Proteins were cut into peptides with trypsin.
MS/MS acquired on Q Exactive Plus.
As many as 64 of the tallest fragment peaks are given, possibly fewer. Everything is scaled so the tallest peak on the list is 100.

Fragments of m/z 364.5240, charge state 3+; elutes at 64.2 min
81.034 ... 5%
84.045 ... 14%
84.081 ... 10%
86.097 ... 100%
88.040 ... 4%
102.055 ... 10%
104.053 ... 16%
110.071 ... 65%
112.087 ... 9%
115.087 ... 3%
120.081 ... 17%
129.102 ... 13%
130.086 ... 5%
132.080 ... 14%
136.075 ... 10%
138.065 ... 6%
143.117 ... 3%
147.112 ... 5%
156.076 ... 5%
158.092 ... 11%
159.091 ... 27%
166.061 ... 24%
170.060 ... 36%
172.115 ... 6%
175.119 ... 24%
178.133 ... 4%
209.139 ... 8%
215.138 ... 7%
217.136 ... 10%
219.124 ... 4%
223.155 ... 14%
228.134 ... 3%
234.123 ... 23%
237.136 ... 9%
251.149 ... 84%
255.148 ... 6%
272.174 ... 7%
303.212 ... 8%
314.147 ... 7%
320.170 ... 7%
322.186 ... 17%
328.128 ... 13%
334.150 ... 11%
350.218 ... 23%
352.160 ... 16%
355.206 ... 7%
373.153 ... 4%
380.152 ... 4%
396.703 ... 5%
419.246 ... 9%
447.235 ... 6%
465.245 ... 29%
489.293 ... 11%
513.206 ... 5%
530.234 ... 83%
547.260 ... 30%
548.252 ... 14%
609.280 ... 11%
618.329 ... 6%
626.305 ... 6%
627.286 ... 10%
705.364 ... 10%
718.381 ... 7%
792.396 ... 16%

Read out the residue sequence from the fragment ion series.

With m/z 364.5240 and charge 3+, the precursor has a neutral mass of 1090.550 Da.

Stepping through the y ions from the C-terminus, beginning from water plus a proton (19.018):
y1 175.119: +156.101 = R
y2 303.212: +128.093 = K
y3 489.293: +186.081 = W
y4 618.329: +129.036 = E
y5 705.364: +87.035 = S
y6 792.396: +87.032 = S
From: last y ion; to: whole peptide (MH+); difference: 299.16 = maybe L/I + W; order not shown

Reading, N- to C-terminus: [299.16]SSEWKR (unresolved stretches are given as masses).

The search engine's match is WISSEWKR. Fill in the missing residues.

- WI: calculated 299.163, observed 299.16
Total: 1090.556 Da calculated, 1090.550 Da from the precursor.

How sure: 0.90
Ion assignments: 84.045 = imm E-H2O | 84.081 = imm K-NH3 | 86.097 = imm L/I | 102.055 = imm E | 112.087 = imm R-NH3 | 158.092 = y1-NH3 | 159.091 = imm W | 175.119 = y1 | 272.174 = a2 | 303.212 = y2 | 396.703 = y6++ | 489.293 = y3 | 618.329 = y4 | 705.364 = y5 | 792.396 = y6